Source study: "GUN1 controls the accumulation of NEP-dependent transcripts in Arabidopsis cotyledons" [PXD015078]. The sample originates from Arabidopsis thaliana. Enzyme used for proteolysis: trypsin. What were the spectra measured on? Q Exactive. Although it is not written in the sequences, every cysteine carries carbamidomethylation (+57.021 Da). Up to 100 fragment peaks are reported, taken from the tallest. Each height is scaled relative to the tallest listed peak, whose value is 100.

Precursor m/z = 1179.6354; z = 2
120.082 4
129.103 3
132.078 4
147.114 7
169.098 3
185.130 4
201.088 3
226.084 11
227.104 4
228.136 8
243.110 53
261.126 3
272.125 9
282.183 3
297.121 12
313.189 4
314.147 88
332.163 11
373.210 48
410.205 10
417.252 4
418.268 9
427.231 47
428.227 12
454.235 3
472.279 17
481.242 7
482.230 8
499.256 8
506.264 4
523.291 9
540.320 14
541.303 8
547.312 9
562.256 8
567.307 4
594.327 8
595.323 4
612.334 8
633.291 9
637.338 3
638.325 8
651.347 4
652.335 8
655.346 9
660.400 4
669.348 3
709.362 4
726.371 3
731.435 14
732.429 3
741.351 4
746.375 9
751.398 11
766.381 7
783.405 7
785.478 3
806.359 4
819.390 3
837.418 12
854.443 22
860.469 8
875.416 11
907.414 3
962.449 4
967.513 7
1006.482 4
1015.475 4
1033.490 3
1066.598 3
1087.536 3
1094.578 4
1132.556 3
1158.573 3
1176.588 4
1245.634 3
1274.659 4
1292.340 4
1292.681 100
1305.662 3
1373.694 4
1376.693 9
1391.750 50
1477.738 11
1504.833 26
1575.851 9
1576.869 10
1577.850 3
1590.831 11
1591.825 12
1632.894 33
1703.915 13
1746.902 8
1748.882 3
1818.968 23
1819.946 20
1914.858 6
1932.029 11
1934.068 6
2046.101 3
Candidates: {"NQALIDAGAIVPTSFEALESAIK": "near certain"}
Chemical formula: C105H172N26O35
Theoretical neutral mass: 2357.2478 Da
Mass error: +3.6 ppm
Share of listed intensity explained: 63%
Stretches of unproven order: N1-Q2, P12-T13, S14-F15, S20-I22
Assigned peaks: {"120.082": "imm(F)", "129.103": "y1-H2O+", "147.114": "y1+", "185.130": "int. AL", "201.088": "int. EA", "226.084": "b2-NH3+", "243.110": "b2+", "297.121": "b3-NH3+", "313.189": "int. QAL", "314.147": "b3+", "410.205": "b4-NH3+", "418.268": "y4+", "427.231": "b4+", "523.291": "b5-NH3+", "540.320": "b5+", "547.312": "y5+", "562.256": "int. PTSFE", "633.291": "int. PTSFEA", "637.338": "b6-H2O+", "638.325": "b6-NH3+", "655.346": "b6+", "660.400": "y6+", "709.362": "b7-NH3+", "731.435": "y7+", "766.381": "b8-NH3+", "783.405": "b8+", "837.418": "b9-NH3+", "854.443": "b9+", "860.469": "y8+", "967.513": "b10+", "1066.598": "b11+", "1094.578": "y10+", "1274.659": "y12-H2O+", "1292.681": "y12+", "1391.750": "y13+", "1504.833": "y14+", "1575.851": "y15+", "1632.894": "y16+", "1703.915": "y17+", "1818.968": "y18+", "1932.029": "y19+"}